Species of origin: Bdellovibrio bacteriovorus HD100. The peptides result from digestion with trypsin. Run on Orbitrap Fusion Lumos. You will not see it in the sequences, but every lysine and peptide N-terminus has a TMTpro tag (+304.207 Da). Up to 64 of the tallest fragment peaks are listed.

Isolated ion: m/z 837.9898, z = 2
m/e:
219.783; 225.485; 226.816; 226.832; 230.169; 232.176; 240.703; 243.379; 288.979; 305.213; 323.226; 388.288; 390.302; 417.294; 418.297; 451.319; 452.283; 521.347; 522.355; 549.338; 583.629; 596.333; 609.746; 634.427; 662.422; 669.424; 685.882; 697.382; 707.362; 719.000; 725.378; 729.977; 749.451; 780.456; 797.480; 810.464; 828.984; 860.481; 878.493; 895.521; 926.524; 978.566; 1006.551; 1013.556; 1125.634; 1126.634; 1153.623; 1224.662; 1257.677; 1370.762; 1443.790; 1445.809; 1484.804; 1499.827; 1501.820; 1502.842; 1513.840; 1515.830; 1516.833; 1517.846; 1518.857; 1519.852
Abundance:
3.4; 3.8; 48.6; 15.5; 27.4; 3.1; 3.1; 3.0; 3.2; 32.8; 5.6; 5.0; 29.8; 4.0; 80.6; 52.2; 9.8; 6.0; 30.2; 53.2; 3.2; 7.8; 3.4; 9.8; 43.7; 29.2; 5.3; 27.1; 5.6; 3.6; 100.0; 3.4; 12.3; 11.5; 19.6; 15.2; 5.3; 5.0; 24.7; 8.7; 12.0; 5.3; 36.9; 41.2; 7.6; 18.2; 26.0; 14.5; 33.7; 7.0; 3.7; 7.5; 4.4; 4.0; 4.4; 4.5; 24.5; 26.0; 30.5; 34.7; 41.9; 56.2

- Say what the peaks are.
  451.319 -> y1, 522.355 -> y2, 669.424 -> y3, 797.480 -> y4, 926.524 -> y5, 1013.556 -> y6, 1126.634 -> y7, 1257.677 -> y8, 418.297 -> b1, 549.338 -> b2, 662.422 -> b3, 749.451 -> b4, 878.493 -> b5, 1006.551 -> b6, 1153.623 -> b7, 1224.662 -> b8, 780.456 -> y4-NH3, 860.481 -> b5-H2O, 390.302 -> a1, 521.347 -> a2, 634.427 -> a3, 828.984 -> prec-H2O++, 305.213 -> tag ion

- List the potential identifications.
  IMISEQFAK (prob. 99%)

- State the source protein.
  Outer membrane protein (Bd1408, Q6MN54), residues 417 to 425.

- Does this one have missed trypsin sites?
  Zero.

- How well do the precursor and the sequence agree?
  Referenced to the computed m/z of 837.9909, the error is -1.3 ppm.